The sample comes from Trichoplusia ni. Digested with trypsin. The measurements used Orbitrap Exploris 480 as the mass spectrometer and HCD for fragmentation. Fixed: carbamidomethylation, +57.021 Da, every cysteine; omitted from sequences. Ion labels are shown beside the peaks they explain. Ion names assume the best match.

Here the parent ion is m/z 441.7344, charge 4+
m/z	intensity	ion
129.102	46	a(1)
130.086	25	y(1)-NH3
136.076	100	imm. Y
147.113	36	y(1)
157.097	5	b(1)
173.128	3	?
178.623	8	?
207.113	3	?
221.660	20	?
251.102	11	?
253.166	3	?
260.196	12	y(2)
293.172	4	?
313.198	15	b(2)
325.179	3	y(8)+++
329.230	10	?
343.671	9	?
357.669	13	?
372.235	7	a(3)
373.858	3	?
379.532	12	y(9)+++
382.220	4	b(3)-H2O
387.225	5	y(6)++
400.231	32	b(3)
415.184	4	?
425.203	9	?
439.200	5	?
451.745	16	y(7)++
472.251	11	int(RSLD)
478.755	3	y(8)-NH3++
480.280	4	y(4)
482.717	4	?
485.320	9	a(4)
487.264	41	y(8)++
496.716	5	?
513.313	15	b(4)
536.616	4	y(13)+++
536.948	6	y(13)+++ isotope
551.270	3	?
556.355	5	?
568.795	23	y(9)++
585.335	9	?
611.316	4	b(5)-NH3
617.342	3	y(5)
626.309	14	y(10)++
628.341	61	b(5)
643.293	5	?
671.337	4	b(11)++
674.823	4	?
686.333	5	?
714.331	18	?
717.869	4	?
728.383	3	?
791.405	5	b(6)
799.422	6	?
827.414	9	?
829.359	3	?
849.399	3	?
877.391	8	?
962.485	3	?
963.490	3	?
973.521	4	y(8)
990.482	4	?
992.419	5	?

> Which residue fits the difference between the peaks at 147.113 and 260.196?
Peak-to-peak difference 113.083; matches leucine or isoleucine (L/I), residue mass 113.084.

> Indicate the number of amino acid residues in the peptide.
It contains 14 residues.

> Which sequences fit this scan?
(+43.01)-LRSLDYAERHGYIK
Confidence in the match: 0.85
Also possible: anything else (confidence 0.15)

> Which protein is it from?
Large ribosomal subunit protein uL2 (LOC113492691, A0A7E5VCT2), residues 29 to 42.

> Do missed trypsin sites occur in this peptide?
2; cleavage was missed after R2 and R9.

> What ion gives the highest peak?
It is imm. Y at m/z 136.076: the immonium ion of tyrosine.

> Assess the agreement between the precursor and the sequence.
Theoretical m/z = 441.7351, thus error = -1.7 ppm.